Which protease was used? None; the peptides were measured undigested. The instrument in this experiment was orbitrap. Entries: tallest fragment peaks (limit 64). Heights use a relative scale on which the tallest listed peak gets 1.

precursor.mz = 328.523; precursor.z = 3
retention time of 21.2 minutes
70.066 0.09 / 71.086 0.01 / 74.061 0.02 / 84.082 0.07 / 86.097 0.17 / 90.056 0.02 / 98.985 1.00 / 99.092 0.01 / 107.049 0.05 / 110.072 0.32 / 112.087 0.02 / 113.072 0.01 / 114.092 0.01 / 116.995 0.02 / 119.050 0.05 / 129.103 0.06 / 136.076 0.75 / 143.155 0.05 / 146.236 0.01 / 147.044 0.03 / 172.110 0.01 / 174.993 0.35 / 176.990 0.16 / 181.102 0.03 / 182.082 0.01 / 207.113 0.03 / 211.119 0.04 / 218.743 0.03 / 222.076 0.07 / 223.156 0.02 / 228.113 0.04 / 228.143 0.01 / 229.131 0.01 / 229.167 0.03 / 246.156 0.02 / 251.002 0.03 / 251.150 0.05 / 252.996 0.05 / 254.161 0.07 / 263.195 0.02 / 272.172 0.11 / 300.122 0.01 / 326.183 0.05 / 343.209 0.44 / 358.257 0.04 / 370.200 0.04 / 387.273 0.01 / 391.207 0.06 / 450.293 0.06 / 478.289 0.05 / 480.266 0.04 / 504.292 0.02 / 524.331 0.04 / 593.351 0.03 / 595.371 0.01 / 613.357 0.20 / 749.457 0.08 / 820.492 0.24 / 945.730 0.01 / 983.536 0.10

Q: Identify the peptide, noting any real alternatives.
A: YARLHPRA
Assignment confidence: firm

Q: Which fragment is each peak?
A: 90.056 y1 +A | 246.156 y2 +R | 343.209 y3 +P | 172.110 y3++ | 480.266 y4 +H | 593.351 y5 +L | 749.457 y6 +R | 820.492 y7 +A | 391.207 b3 +YAR | 504.292 b4 +L | 229.131 y2-NH3 | 326.183 y3-NH3 | 207.113 a2 | 223.156 LH-CO internal | 251.150 LH internal | 254.161 PR internal | 478.289 ARLH internal | 70.066 imm(P) | 86.097 imm(L/I) | 110.072 imm(H) | 112.087 imm(R-NH3) | 136.076 imm(Y)

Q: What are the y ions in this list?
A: y1, y2, y3, y4, y5, y6 and y7.

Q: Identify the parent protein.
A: Ubiquitin-ribosomal protein eL40 fusion protein (UBA52, P62987), residues 100 to 107.